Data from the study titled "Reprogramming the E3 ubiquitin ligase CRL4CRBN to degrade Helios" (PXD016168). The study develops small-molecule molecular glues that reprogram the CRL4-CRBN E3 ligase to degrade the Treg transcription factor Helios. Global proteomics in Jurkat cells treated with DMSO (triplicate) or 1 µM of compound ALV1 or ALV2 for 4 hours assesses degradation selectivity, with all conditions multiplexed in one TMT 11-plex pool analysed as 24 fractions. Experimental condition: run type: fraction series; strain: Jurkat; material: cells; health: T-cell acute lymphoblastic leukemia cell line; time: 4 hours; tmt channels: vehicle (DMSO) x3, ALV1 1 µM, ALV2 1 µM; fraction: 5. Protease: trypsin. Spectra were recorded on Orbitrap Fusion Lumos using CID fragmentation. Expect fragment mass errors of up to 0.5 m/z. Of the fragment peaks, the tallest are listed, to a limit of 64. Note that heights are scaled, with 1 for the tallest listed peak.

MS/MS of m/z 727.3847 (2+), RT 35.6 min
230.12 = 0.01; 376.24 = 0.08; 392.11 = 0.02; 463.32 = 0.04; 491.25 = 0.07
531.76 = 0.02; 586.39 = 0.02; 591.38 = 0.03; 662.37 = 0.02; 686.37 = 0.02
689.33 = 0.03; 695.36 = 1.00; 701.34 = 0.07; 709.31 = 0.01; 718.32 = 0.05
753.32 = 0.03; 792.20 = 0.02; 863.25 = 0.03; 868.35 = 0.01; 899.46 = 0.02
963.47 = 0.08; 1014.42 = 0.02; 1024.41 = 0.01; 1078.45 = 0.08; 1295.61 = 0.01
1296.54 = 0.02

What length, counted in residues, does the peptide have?
Peptide length = 9 residues.

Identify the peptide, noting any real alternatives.
[TMT6plex]-SLGVDM[Oxidation]DDK[TMT6plex]
P(correct): 0.99

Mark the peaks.
376.24: y1+ | 491.25: y2+ | 753.32: y4+ | 868.35: y5+ | 1024.41: y7+ | 586.39: b4+ | 701.34: b5+ | 963.47: b7+ | 1078.45: b8+ | 718.32: prec-H2O++

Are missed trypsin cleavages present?
Missed sites: 0.

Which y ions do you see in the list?
y1, y2, y4, y5 and y7.